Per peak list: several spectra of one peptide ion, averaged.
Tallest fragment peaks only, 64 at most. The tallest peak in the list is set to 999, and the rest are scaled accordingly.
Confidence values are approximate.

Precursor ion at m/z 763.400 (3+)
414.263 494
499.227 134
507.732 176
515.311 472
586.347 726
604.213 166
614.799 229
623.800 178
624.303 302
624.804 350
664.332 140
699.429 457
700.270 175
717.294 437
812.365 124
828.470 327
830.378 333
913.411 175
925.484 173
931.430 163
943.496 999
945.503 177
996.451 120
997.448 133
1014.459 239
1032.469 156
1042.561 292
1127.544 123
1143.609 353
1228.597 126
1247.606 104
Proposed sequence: AN(deam)SESNIITTITVDEIATPGLK, probability 0.70; else ANSESN(deam)IITTITVDEIATPGLK, probability 0.30
The site of the modification is ambiguous.
Marked peaks, taking the likeliest candidate:
y4+ 414.263
y5+ 515.311
y6+ 586.347
y7+ 699.429
y8+ 828.470
y9+ 943.496
y10+ 1042.561
y11+ 1143.609
b6+ 604.213
b7+ 717.294
b8+ 830.378
b9+ 931.430
b10+ 1032.469
y9-H2O+ 925.484
b7-NH3+ 700.270
b8-H2O+ 812.365
b9-H2O+ 913.411
b10-H2O+ 1014.459
b11-H2O+ 1127.544
b12-H2O+ 1228.597

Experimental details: This sample is of Zea mays origin. Peptide fragmentation: CID.